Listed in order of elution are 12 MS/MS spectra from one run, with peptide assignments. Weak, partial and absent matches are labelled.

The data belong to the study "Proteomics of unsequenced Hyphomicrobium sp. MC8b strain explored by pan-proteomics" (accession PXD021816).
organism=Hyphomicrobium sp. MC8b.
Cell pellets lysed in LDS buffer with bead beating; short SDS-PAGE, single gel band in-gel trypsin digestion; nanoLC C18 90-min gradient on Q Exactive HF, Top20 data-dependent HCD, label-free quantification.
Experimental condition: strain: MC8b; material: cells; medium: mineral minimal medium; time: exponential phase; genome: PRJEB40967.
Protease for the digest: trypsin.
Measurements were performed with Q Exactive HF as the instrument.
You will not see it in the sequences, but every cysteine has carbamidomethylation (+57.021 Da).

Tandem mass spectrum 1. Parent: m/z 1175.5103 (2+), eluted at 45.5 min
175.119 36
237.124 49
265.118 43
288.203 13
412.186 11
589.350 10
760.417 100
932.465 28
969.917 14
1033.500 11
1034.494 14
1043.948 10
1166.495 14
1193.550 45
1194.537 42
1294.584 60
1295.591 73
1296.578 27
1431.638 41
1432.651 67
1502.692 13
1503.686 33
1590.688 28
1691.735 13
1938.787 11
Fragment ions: 175.119 [y1 +R]; 288.203 [y2 +L]; 589.350 [y5 +AMV]; 760.417 [y7 +GN]; 932.465 [y9 +GD]; 1033.500 [y10 +T]; 1193.550 [y11 +C]; 1294.584 [y12 +T]; 1431.638 [y13 +H]; 1502.692 [y14 +A]; 265.118 [b2 +TY]; 412.186 [b3 +F]; 237.124 [a2]; 1166.495 [precursor-NH3²⁺]; 1295.591 [y12+i]; 1432.651 [y13+i]; 1503.686 [y14+i]
Putative peptide: TYFSCTSAHTCTGDGNAMVLR with an M+1 precursor
Probability: 0.99
Close rivals: n/a

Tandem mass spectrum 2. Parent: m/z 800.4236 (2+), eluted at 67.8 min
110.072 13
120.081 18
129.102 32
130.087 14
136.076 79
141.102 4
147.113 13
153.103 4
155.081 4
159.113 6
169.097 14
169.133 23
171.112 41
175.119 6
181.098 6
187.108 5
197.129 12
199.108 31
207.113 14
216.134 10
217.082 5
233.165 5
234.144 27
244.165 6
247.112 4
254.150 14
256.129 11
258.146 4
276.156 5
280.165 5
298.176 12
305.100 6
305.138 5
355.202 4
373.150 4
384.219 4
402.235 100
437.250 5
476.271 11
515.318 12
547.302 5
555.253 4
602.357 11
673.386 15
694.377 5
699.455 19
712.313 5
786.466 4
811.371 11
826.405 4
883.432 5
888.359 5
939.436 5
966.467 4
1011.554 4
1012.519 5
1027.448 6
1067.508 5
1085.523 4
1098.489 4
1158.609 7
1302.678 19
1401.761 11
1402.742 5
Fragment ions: 147.113 [y1 +K]; 234.144 [y2 +S]; 402.235 [y4 +PA]; 515.318 [y5 +L]; 602.357 [y6 +S]; 673.386 [y7 +A]; 786.466 [y8 +L]; 1011.554 [y11 +N(-nh3)GA]; 1158.609 [y12 +F]; 1302.678 [y14 +GS]; 1401.761 [y15 +V]; 199.108 [b2 +TP]; 298.176 [b3 +V]; 355.202 [b4 +G]; 1085.523 [b12]; 129.102 [y1-H2O]; 130.087 [y1-NH3]; 216.134 [y2-H2O]; 384.219 [y4-H2O]; 181.098 [b2-H2O]; 280.165 [b3-H2O]; 1067.508 [b12-H2O]; 171.112 [a2]; 141.102 [internal-PA-CO]; 169.097 [internal-PA]; 169.133 [internal-PV-CO]; 197.129 [internal-PV]; 254.150 [internal-PVG]; 256.129 [internal-PAS]; 373.150 [internal-FN(-nh3)GA]; 120.081 [F immonium]
Putative peptide: TPVGSFN(-nh3)GALASLPASK
Probability: 0.70
Close rivals: none of these [0.30]

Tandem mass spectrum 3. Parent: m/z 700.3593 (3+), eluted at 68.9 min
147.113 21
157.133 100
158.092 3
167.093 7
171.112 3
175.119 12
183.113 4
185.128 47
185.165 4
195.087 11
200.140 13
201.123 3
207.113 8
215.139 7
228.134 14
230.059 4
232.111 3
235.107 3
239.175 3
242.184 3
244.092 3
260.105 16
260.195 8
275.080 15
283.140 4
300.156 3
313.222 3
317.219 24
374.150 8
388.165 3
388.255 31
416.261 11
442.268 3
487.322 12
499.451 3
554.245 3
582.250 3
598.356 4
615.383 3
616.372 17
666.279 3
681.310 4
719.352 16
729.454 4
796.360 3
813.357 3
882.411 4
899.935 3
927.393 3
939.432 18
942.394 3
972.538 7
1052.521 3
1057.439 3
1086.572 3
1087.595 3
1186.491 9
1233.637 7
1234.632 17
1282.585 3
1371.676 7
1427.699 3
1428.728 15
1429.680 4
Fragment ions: 147.113 [y1 +K]; 260.195 [y2 +L]; 317.219 [y3 +G]; 388.255 [y4 +A]; 487.322 [y5 +V]; 616.372 [y6 +Q(deam)]; 729.454 [y7 +I]; 972.538 [y9 +NE]; 1234.632 [y11 +FD]; 1371.676 [y12 +H]; 1428.728 [y13 +G]; 185.128 [b2 +AI]; 899.935 [y16-NH3²⁺]; 157.133 [a2]; 167.093 [internal-GH-CO]; 171.112 [internal-IG]; 195.087 [internal-GH]; 200.140 [internal-NI-CO]; 228.134 [internal-NI]; 232.111 [internal-VC-CO]; 244.092 [internal-NE]; 260.105 [internal-VC]; 275.080 [internal-CN]; 300.156 [internal-Q(deam)VA]; 374.150 [internal-VCN]; 388.165 [internal-CNI]
Putative peptide: AIVCNIGHFDNEIQ(deam)VAGLK
Probability: 0.80
Close rivals: AIVCNIGHFDN(deam)EIQVAGLK [0.15]
Same sequence; the site is what is uncertain.

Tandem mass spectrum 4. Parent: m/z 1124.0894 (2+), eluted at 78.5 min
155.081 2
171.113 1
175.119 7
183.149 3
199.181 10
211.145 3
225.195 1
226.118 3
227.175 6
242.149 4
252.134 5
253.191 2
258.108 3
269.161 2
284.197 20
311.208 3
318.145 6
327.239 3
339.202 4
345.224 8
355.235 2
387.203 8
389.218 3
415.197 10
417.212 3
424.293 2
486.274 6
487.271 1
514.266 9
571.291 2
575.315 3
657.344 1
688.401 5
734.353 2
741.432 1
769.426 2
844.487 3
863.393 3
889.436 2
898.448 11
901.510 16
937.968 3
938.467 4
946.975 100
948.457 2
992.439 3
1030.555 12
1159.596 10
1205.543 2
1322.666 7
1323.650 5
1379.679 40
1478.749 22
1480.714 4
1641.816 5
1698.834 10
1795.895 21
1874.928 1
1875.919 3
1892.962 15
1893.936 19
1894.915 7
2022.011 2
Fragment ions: -
Putative peptide: no peptide assigned

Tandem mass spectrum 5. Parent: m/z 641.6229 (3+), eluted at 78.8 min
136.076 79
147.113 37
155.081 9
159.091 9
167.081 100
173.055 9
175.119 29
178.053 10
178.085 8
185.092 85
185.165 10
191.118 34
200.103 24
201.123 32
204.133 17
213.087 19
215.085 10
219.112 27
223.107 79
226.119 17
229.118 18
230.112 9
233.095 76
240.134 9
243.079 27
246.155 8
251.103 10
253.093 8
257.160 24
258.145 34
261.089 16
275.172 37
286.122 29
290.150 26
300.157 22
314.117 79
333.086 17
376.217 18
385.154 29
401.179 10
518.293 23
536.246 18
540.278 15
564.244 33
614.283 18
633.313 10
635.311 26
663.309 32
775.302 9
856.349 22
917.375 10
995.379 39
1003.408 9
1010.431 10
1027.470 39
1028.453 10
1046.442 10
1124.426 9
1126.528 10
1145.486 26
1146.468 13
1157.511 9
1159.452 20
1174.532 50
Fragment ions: 147.113 [y1 +K]; 275.172 [y2 +Q]; 376.217 [y3 +T]; 518.293 [y5 +AA]; 633.313 [y6 +D]; 1027.470 [y10]; 1174.532 [y11 +F]; 261.089 [b2 +EM]; 257.160 [y2-H2O]; 258.145 [y2-NH3]; 1010.431 [y10-NH3]; 1157.511 [y11-NH3]; 243.079 [b2-H2O]; 314.117 [b3-H2O]; 385.154 [b4-H2O]; 1159.452 [b11-H2O]; 233.095 [a2]; 290.150 [internal-AAF]; 300.157 [internal-LDA]
Putative peptide: EMAAFAQFGSDLDAATQK with a sodium ion in place of a proton (+21.982 Da); the site is not settled
Probability: 0.40
Close rivals: none of these [0.60]

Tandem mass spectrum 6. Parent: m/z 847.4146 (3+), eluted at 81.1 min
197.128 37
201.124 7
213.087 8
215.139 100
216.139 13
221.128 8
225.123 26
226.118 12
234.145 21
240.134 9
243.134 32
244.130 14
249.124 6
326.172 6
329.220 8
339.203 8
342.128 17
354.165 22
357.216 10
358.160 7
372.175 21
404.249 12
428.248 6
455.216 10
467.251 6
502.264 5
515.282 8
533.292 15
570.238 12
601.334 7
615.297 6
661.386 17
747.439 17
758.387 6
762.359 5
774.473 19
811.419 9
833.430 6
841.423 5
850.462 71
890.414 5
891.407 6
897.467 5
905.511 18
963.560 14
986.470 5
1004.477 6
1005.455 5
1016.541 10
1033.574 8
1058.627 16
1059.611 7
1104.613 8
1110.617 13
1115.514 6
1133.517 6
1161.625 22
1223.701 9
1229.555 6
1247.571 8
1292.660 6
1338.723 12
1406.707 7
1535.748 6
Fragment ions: 234.145 [y2 +SK]; 404.249 [y4 +VA]; 533.292 [y5 +E]; 661.386 [y6 +K]; 774.473 [y7 +L]; 905.511 [y8 +M]; 1033.574 [y9 +Q]; 1104.613 [y10 +A]; 1161.625 [y11 +G]; 1292.660 [y12 +M]; 1406.707 [y13 +N]; 1535.748 [y14 +E]; 243.134 [b2 +EI]; 372.175 [b3 +E]; 1247.571 [b10]; 515.282 [y5-H2O]; 1016.541 [y9-NH3]; 225.123 [b2-H2O]; 354.165 [b3-H2O]; 467.251 [b4-H2O]; 986.470 [b8-H2O]; 1115.514 [b9-H2O]; 1229.555 [b10-H2O]; 215.139 [a2]; 244.130 [internal-DK]; 358.160 [internal-LED]; 428.248 [internal-KEVA]; 502.264 [internal-MLKE]
Putative peptide: EIELEDKFENMGAQMLKEVASK with an M+1 precursor
Probability: 0.85
Close rivals: none of these [0.15]

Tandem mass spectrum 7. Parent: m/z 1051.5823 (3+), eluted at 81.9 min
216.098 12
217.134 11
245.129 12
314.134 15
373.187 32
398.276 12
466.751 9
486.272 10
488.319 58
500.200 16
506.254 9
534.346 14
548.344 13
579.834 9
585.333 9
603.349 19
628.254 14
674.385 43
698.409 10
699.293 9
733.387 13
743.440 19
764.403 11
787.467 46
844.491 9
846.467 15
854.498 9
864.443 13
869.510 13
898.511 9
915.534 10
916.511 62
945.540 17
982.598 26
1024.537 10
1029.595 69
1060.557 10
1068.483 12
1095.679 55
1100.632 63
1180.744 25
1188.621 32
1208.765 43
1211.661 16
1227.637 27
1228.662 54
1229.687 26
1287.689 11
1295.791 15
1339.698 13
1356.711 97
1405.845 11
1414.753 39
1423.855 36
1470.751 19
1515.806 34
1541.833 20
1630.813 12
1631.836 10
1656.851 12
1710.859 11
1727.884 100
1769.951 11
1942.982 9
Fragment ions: 488.319 [y4]; 603.349 [y5 +D]; 674.385 [y6 +A]; 787.467 [y7 +I]; 916.511 [y8 +E]; 1029.595 [y9 +L]; 1100.632 [y10 +A]; 1414.753 [y13 +GEQ]; 1515.806 [y14 +T]; 1727.884 [y16 +PD]; 864.443 [y16²⁺]; 1942.982 [y18 +SQ]; 398.276 [b4]; 869.510 [b8]; 982.598 [b9 +L]; 1095.679 [b10 +L]; 548.344 [b10²⁺]; 1208.765 [b11 +I]; 1295.791 [b12 +S]; 1423.855 [b13 +Q]; 585.333 [y5-H2O]; 1211.661 [y11-NH3]; 1710.859 [y16-NH3]; 1405.845 [b13-H2O]; 216.098 [internal-SQ]; 314.134 [internal-PDT]; 500.200 [internal-PDTGE]; 628.254 [internal-PDTGEQ]
Putative peptide: KLGVKVEDLLISQPDTGEQALEIADTLVR with an M+2 precursor
Probability: 0.99
Close rivals: n/a

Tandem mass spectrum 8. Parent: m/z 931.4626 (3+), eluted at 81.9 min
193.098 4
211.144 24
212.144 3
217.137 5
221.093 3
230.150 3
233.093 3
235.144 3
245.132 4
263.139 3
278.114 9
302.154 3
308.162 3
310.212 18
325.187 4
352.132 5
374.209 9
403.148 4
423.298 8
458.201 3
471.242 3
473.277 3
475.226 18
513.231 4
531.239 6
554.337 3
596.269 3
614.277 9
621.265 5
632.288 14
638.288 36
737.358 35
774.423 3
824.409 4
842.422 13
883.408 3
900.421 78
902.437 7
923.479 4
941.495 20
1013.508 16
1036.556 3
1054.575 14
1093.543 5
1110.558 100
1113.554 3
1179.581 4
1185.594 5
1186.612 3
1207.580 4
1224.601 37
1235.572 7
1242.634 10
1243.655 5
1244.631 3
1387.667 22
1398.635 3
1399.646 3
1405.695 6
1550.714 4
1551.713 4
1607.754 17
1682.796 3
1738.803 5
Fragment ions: 475.226 [y4]; 638.288 [y5 +Y]; 737.358 [y6 +V]; 900.421 [y7 +Y]; 1013.508 [y8 +I]; 1110.558 [y9 +P]; 1224.601 [y10 +N]; 1387.667 [y11 +Y]; 1550.714 [y12 +Y]; 1607.754 [y13 +G]; 1738.803 [y14 +M]; 842.422 [b8]; 941.495 [b9 +V]; 471.242 [b9²⁺]; 1054.575 [b10 +L]; 1242.634 [b12 +MG]; 1405.695 [b13 +Y]; 1682.796 [b15 +YN]; 458.201 [y4-NH3]; 621.265 [y5-NH3]; 883.408 [y7-NH3]; 1093.543 [y9-NH3]; 1207.580 [y10-NH3]; 824.409 [b8-H2O]; 923.479 [b9-H2O]; 1036.556 [b10-H2O]; 1551.713 [b14-NH3]; 1179.581 [b21-NH3²⁺]; 193.098 [internal-GY-CO]; 211.144 [internal-PI]; 217.137 [internal-LM-CO]; 221.093 [internal-GY]; 235.144 [internal-YV-CO]; 245.132 [internal-LM]; 263.139 [internal-YV]; 278.114 [internal-YN]; 302.154 [internal-LMG]; 325.187 [internal-NPI]; 352.132 [internal-MGY]; 374.209 [internal-PIY]; 403.148 [internal-DDAT]; 473.277 [internal-PIYV]
Putative peptide: AK(me)DDATP(ox)IVLMGYYNPIYVYGNER
Probability: 0.40
Close rivals: none of these [0.60]

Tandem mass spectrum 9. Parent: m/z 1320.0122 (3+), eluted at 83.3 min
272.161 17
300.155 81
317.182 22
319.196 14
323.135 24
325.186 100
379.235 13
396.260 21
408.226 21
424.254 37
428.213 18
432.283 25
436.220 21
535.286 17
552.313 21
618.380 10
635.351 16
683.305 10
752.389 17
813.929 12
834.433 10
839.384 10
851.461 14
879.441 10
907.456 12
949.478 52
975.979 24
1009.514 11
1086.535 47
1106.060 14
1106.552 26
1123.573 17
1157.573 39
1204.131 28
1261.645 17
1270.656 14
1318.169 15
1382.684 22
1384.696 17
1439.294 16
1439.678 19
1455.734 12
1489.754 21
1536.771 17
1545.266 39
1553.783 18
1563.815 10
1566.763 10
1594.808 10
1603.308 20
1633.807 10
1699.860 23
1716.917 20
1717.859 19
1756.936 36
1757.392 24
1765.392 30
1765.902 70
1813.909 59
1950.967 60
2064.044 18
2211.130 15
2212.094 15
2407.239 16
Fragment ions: 319.196 [y3 +ATK]; 432.283 [y4 +L]; 618.380 [y6 +SV]; 949.478 [y9 +GCN]; 1086.535 [y10 +H]; 1157.573 [y11 +A]; 1270.656 [y12 +I]; 1384.696 [y13 +N]; 1455.734 [y14 +A]; 1699.860 [y16 +PF]; 1813.909 [y18 +GG]; 907.456 [y18²⁺]; 1950.967 [y19 +H]; 975.979 [y19²⁺]; 2064.044 [y20 +I]; 2211.130 [y21 +F]; 1106.060 [y21²⁺]; 2407.239 [y23 +PV]; 1204.131 [y23²⁺]; 1318.169 [y25²⁺ +NN]; 1382.684 [y26²⁺ +E]; 1489.754 [y28²⁺ +TL]; 1553.783 [y29²⁺ +Q]; 1603.308 [y30²⁺ +V]; 1765.392 [y33²⁺ +PNL]; 300.155 [b3 +DAL]; 428.213 [b4 +Q]; 752.389 [b7 +PNL]; 851.461 [b8 +V]; 1545.266 [y29-NH3²⁺]; 1594.808 [y30-NH3²⁺]; 834.433 [b8-NH3]; 272.161 [a3]; 325.186 [internal-PNL]; 424.254 [internal-PNLV]; 552.313 [internal-PNLVQ]; 1106.552 [y21²⁺+i]; 1765.902 [y33²⁺+i]
Putative peptide: DALQPNLVQTLENNPVFIHGGPFANIAHGCNSVLATK with an M+1 precursor
Probability: 0.99
Close rivals: n/a

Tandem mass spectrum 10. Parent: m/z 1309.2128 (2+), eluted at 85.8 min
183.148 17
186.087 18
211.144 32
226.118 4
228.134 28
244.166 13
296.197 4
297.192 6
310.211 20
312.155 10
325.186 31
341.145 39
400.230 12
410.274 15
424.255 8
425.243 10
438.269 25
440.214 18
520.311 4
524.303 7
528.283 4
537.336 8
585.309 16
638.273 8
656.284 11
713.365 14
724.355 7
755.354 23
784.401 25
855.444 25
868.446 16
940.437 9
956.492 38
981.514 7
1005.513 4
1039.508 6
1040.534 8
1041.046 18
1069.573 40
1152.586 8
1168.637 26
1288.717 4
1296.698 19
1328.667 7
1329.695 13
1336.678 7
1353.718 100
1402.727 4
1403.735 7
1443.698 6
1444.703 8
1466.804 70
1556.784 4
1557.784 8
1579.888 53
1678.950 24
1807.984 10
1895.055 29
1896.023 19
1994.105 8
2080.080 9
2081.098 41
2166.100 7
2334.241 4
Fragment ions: 244.166 [y2 +PK]; 1005.513 [y9]; 1328.667 [y12 +HSV]; 1443.698 [y13 +D]; 1556.784 [y14 +I]; 2080.080 [y19]; 1040.534 [y19²⁺]; 228.134 [b2 +IN]; 325.186 [b3 +P]; 438.269 [b4 +L]; 537.336 [b5 +V]; 1288.717 [b12]; 713.365 [y13-H2O²⁺]; 520.311 [b5-NH3]; 297.192 [a3]; 410.274 [a4]; 1444.703 [y13+i]; 1557.784 [y14+i]; 2081.098 [y19+i]
Putative peptide: INPLVPVDLVIDHSVIVDEFGTPK with an M+1 precursor
Probability: 0.65
Close rivals: none of these [0.35]

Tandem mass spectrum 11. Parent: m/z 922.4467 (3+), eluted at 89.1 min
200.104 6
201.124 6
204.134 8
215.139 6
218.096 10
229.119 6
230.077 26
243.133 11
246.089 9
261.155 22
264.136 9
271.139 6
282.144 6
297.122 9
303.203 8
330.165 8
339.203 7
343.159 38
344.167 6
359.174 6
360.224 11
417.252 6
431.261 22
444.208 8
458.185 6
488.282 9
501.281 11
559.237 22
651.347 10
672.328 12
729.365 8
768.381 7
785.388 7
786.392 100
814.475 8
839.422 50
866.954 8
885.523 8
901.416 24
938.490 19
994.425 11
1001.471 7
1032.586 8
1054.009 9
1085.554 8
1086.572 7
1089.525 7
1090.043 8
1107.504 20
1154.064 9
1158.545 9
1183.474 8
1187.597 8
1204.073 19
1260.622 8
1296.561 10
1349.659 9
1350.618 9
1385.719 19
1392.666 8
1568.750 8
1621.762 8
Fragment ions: 501.281 [y4]; 729.365 [y6 +PM]; 786.392 [y7 +G]; 901.416 [y8 +D]; 1158.545 [y11 +SAV]; 1054.009 [y20²⁺]; 1089.525 [y21²⁺ +A]; 1204.073 [y24²⁺ +TGA]; 1260.622 [y25²⁺ +I]; 246.089 [b2 +NM]; 359.174 [b3 +I]; 1183.474 [b12]; 1296.561 [b13 +I]; 768.381 [y7-H2O]; 218.096 [a2]; 200.104 [internal-GAA]; 271.139 [internal-AAQ]; 343.159 [internal-AVDG]
Putative peptide: NMITGAAQMDGAILVVSAVDGPMPQTR + a sodium ion in place of a proton (+21.982 Da) (site open)
Probability: 0.40
Close rivals: none of these [0.60]

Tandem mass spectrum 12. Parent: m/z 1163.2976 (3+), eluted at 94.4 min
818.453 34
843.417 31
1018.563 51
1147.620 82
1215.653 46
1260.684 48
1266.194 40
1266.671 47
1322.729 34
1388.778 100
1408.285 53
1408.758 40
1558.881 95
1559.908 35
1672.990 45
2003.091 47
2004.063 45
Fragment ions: 1559.908 [y14]; 1672.990 [y15 +L]; 2004.063 [y18 +SED]; 1266.671 [y24²⁺]; 1408.285 [y27²⁺ +AVL]; 843.417 [b8]
Putative peptide: AMLEDIAVLTGGTVISEDLGIKLETVTLD(me)MLGR
Probability: 0.20
Close rivals: AMLEDIAVLTGGTVISEDLGIKLE(me)TVTLDMLGR [0.10]; none of these [0.70]
Same sequence; the site is what is uncertain.